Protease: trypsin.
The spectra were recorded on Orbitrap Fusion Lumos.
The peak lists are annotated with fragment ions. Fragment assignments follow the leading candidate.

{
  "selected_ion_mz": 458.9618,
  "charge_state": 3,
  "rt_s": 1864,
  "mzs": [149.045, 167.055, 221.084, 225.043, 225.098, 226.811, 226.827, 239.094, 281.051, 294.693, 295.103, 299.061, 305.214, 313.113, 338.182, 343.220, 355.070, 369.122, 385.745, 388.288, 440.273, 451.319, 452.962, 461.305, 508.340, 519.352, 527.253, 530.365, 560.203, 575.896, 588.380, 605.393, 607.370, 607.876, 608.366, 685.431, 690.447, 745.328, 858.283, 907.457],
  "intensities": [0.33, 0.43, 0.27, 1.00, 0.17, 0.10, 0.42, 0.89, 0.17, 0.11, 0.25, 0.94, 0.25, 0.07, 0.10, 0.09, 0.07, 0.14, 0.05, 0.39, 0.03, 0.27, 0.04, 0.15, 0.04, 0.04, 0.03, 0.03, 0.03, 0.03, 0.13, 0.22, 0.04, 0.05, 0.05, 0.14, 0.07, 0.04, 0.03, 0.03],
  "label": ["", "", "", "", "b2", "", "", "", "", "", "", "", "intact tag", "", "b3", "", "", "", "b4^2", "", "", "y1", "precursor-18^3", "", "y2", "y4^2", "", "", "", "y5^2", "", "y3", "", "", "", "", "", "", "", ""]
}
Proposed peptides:
- SHLK[TMTpro]PGK[TMTpro] (very likely)
Modifications: a TMTpro tag on K4 and a TMTpro tag on K7
Formula: C50[13C]14H109N13[15N]4O15
Theoretical neutral mass: 1373.8640 Da
Error: -0.3 ppm
Share of listed intensity explained: 16%
Bonds covered: 5 of 6
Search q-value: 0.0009
Observed mass: 1373.864 Da
Residues whose order the peaks leave open: S1-H2